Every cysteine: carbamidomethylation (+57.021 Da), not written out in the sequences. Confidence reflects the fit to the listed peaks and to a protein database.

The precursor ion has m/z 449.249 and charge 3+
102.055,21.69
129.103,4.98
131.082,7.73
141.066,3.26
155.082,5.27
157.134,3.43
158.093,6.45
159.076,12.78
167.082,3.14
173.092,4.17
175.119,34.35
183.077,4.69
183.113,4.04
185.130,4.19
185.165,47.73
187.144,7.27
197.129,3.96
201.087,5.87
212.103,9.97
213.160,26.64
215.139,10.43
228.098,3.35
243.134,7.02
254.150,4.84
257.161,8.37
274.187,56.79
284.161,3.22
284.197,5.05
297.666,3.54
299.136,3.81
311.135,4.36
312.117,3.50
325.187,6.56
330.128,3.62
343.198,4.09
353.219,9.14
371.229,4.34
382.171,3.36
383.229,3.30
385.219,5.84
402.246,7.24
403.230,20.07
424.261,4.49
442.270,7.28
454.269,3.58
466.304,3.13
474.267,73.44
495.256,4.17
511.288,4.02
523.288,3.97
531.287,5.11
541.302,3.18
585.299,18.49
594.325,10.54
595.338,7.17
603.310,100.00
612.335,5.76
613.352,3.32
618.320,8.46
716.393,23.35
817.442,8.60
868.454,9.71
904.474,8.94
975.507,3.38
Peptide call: VLASASTLEAEVR
ID confidence: 0.99
Modified residues: none | Explained intensity: 81% | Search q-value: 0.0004 | Protein's organism: Burkholderia thailandensis | Measured neutral mass: 1344.725 Da
Marked peaks: 102.055 imm E; 131.082 int. AS-CO; 141.066 int. AS-H2O; 157.134 int. LA-CO; 158.093 y1-NH3; 159.076 int. AS; 173.092 int. EA-CO; 175.119 y1; 183.077 int. EA-H2O; 185.130 int. LA; 185.165 a2; 187.144 int. TL-CO; 197.129 int. TL-H2O; 201.087 int. EA; 213.160 b2; 215.139 int. TL; 243.134 int. LE; 257.161 y2-NH3; 274.187 y2; 284.197 b3; 312.117 int. EAE-H2O; 330.128 int. EAE; 343.198 int. LASA; 353.219 b4-H2O; 371.229 b4; 385.219 y3-H2O; 403.230 y3; 442.270 b5; 474.267 y4; 511.288 b6-H2O; 585.299 y5-H2O; 603.310 y5; 612.335 b7-H2O; 716.393 y6; 817.442 y7; 904.474 y8; 975.507 y9

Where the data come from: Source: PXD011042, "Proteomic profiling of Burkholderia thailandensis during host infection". The study covers Homo sapiens and Burkholderia thailandensis. The study applies BONCAT labelling (azidonorleucine incorporated through an engineered methionyl-tRNA synthetase, then biotin click chemistry and streptavidin enrichment) to Burkholderia thailandensis. It profiles the bacterial proteome during infection of A549 human lung epithelial cells and compares it with bacterial monoculture in LB. Input lysates and enriched eluates were analysed, with three biological replicates per condition for the quantitative comparison. Sample conditions: extract: total lysate (input); fraction: gel band 10. Digestion was done with trypsin. Acquisition instrument: Q Exactive.